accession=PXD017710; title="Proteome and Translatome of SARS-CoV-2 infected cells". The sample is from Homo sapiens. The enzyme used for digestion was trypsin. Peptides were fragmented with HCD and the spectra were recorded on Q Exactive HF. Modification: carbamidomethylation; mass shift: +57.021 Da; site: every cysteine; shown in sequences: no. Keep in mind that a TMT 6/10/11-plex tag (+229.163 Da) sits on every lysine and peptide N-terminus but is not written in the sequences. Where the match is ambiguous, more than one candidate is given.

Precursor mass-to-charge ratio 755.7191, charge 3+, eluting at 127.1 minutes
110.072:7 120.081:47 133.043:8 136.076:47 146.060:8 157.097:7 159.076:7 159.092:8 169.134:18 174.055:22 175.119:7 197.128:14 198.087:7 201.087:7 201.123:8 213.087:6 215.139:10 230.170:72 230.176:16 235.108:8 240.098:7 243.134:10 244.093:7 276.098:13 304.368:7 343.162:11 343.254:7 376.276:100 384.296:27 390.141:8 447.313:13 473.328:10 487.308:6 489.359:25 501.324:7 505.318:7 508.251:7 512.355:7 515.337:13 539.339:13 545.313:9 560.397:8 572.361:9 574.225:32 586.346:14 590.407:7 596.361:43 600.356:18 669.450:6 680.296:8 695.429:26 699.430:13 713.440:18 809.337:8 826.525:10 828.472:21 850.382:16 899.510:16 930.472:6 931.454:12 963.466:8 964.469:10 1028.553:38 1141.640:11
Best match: none found
Measured neutral mass: 2264.135 Da